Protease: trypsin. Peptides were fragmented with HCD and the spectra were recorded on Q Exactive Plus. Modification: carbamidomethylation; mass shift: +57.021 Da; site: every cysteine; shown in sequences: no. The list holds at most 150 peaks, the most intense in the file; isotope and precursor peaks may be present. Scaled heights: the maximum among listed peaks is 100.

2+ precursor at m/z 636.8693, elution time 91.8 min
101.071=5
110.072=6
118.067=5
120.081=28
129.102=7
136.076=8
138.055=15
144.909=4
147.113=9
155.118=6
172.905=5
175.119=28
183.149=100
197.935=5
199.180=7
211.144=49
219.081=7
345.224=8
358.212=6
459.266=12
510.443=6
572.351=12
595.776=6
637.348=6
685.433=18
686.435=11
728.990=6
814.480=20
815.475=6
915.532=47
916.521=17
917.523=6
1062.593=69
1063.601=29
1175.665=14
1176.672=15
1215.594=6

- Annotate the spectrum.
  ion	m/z
a2	183.15
y9	1062.59
b2	211.14
y8	915.53
y9 iso1	1063.60
imm F	120.08
y1	175.12
y6	685.43
y5	572.35
y6 iso1	686.44
y3	345.22
b3	358.21

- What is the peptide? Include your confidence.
  PLFTELLNGIR
How sure: 0.99

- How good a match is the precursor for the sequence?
  The error is +0.2 ppm relative to the theoretical m/z of 636.8692.